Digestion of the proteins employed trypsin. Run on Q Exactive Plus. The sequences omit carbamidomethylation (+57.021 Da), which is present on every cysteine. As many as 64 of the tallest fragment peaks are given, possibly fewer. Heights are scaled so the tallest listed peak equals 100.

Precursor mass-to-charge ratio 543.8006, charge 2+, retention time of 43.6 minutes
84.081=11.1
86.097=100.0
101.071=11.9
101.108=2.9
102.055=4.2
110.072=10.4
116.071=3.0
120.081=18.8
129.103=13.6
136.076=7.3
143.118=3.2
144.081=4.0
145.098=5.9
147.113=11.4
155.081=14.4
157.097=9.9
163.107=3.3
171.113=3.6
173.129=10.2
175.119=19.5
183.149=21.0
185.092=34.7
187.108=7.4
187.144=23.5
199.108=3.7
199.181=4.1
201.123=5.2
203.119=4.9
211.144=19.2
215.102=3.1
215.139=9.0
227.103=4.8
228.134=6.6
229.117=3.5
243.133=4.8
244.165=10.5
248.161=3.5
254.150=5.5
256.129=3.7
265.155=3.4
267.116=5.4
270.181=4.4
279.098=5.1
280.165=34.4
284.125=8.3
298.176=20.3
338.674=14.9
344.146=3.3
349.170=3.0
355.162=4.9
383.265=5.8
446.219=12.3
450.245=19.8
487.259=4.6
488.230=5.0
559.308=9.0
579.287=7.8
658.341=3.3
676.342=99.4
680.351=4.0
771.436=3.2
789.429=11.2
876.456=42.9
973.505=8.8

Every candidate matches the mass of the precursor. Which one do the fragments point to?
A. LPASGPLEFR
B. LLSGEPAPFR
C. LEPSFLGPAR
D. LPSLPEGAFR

D = LPSLPEGAFR.

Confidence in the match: 99%
What each peak is:
86.097  imm. L/I
676.342  y6
876.456  y8
185.092  internal PS
280.165  b3-18
183.149  a2
298.176  b3
450.245  y4
175.119  y1
211.144  b2
120.081  imm. F
338.674  y6(2+)
789.429  y7
173.129  internal SL-28
157.097  internal PS-28
973.505  y9
284.125  internal PEG
579.287  y5
201.123  internal SL
355.162  internal PEGA
227.103  internal PE
487.259  y9(2+)
270.181  a3
102.055  imm. E
199.108  internal PE-28